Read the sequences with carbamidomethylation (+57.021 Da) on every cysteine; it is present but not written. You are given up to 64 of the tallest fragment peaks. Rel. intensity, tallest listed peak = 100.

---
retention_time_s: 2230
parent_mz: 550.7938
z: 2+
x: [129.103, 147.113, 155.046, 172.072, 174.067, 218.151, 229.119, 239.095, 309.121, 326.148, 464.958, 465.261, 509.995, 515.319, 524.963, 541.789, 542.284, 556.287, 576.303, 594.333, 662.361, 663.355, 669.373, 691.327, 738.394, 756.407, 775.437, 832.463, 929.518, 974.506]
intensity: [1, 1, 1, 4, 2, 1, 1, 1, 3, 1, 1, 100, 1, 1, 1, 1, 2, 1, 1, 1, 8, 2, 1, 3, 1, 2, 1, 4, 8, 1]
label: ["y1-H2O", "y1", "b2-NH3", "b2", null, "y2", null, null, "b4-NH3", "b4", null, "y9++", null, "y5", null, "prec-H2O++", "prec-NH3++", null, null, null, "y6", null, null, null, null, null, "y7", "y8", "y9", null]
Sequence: GNPGIM(ox)SPLAK - 0.99
Modified residues: oxidation on M6; Backbone bonds with an ion: 7 of 10; From protein: AT-rich interactive domain-containing protein 5B (ARID5B, Q14865); Position in protein: 682-692; Species: Homo sapiens

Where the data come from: Organism of origin: Homo sapiens. enzyme=trypsin. Ion dissociation was performed by HCD.